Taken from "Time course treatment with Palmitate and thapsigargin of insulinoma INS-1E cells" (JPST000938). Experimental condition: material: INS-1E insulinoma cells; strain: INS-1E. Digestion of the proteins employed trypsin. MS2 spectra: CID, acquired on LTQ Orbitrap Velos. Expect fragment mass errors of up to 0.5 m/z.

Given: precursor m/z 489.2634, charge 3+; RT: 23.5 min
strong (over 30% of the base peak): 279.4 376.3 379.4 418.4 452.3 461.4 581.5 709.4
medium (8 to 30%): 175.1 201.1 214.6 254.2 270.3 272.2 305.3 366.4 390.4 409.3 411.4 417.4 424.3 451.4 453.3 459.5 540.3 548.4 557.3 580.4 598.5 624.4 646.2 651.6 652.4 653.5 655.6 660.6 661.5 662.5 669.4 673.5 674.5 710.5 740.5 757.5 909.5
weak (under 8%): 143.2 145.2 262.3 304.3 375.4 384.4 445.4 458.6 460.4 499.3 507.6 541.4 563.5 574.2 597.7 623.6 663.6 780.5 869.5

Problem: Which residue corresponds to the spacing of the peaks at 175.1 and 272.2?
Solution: A residue mass of 97.1, that of proline (P), matches the observed gap of 97.1.

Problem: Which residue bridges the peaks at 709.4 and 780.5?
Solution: A gap of 71.1 fits alanine (A), residue mass 71.0.

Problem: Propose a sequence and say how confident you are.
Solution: (itraq8)-FQEAEERPR
Confidence in the match: confident

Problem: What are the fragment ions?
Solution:
175.1  y1+
254.2  y2-H2O+
270.3  y4-H2O++
272.2  y2+
279.4  y4++
379.4  y6++
424.3  a1+
452.3  b1+
453.3  b1+ isotope
540.3  y4-NH3+
541.4  y4-NH3+ isotope
557.3  y4+
580.4  b2+
669.4  y5-NH3+
709.4  b3+
710.5  b3+ isotope
757.5  y6+
780.5  b4+
869.5  y7-NH3+
909.5  b5+

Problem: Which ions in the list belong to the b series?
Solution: b1, b2, b3, b4 and b5.